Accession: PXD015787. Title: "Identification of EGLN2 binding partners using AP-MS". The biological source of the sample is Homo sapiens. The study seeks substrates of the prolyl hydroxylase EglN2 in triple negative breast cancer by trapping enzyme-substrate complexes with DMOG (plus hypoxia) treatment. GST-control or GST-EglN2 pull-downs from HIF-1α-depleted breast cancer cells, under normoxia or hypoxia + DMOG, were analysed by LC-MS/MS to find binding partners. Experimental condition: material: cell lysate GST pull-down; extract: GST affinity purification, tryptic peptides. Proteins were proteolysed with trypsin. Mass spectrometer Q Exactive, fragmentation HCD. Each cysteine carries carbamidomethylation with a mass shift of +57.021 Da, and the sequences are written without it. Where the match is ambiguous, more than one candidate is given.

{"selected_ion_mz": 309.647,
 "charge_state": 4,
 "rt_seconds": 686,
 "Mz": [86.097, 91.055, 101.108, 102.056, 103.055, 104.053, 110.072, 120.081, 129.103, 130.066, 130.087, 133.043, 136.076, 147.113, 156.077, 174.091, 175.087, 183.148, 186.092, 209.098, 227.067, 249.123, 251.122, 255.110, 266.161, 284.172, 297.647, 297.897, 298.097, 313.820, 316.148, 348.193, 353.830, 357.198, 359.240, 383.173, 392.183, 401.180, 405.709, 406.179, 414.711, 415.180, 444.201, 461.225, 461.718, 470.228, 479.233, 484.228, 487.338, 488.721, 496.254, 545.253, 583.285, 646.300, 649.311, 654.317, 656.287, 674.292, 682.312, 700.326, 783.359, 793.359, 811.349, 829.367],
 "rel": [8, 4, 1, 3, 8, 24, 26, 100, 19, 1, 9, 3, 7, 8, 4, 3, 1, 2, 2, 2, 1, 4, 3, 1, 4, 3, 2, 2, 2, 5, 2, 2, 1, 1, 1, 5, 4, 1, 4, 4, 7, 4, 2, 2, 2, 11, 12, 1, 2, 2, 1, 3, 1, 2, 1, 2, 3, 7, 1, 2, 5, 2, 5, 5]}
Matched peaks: 147.113 y1 +K; 284.172 y2 +H; 444.201 y3 +C; 357.198 y5++ +RL; 414.711 y6++ +D; 479.233 y7++ +E; 129.103 y1-H2O; 130.087 y1-NH3; 266.161 y2-H2O; 405.709 y6-H2O++; 470.228 y7-H2O++; 251.122 a2; 298.097 internal CH; 401.180 internal EDR; 545.253 internal DRLC; 86.097 imm. L/I; 101.108 imm. K; 102.056 imm. E; 104.053 imm. M; 110.072 imm. H; 120.081 imm. F; 133.043 imm. C(cam)
Best match: MFEDRLCHK, probability 0.99
Modified residues: only the fixed ones
Formula: C52H82N16O15S2
Calculated monoisotopic mass: 1234.5587 Da
Share of listed intensity explained: 68%
Bonds covered: 6 of 8
From protein: Glutathione S-transferase class-mu 26 kDa isozyme (P08515)